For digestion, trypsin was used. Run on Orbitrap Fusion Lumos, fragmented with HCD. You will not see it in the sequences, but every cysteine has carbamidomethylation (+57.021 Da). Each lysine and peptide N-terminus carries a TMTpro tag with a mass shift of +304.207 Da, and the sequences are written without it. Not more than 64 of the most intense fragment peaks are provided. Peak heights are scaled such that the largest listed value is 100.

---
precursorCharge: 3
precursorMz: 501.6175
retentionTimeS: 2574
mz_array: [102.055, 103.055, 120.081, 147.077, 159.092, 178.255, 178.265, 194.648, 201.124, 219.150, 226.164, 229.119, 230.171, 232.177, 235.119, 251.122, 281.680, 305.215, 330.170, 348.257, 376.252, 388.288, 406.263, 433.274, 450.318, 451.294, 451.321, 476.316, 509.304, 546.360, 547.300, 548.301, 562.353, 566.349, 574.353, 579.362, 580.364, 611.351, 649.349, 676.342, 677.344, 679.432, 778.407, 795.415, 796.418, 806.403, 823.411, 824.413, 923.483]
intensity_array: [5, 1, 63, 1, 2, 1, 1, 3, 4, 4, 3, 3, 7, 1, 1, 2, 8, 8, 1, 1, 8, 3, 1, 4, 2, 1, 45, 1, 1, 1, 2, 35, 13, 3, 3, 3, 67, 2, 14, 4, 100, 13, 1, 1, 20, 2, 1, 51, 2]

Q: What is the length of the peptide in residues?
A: A total of 8 residues.

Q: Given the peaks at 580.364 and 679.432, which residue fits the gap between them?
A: Gap 99.068: valine (V), residue mass 99.068.

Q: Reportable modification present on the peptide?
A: None.

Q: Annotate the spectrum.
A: 451.32 y_1 | 226.16 y_1^2+ | 580.36 y_2 | 679.43 y_3 | 376.25 b_1 | 433.27 b_2 | 548.30 b_3 | 677.34 b_4 | 824.41 b_5 | 923.48 b_6 | 562.35 y_2-H2O | 281.68 y_2-H2O^2+ | 806.40 b_5-H2O | 348.26 a_1 | 649.35 a_4 | 796.42 a_5 | 201.12 int VE-CO | 229.12 int VE | 102.06 immonium E | 120.08 immonium F | 305.22 whole tag

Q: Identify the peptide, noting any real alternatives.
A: AGDEFVEK
Estimated confidence: high, 99%